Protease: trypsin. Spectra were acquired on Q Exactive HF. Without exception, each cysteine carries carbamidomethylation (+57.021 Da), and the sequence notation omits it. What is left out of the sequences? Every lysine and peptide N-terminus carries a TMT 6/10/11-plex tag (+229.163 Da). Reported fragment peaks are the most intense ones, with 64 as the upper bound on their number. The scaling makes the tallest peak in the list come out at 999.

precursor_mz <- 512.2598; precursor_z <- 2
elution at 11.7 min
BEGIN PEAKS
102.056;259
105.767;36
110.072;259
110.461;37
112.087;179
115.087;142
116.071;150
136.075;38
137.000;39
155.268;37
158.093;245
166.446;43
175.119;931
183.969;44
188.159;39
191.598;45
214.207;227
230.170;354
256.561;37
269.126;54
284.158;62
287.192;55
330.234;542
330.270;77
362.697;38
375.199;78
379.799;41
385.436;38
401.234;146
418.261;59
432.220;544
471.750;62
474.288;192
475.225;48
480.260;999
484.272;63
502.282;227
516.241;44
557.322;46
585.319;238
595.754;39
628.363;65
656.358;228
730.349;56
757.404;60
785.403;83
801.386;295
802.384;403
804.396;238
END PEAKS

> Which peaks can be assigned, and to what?
ion	m/z
y1	175.119
y3	375.199
b1	287.192
b2	401.234
b3	502.282
y1-NH3	158.093
b3-H2O	484.272
b4-CH4SO	585.319
b5-CH4SO	656.358
b6-CH4SO	785.403
a3	474.288
prec-CH4SO^2	480.260
imm. E	102.056
imm. R-NH3	112.087
intact tag	230.170

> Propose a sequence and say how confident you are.
  GNTM(+15.99)AER - 0.95

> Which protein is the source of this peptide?
Dystrobrevin alpha (Dtna, Q9D2N4), residues 9 to 15.

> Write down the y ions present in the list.
y1 and y3.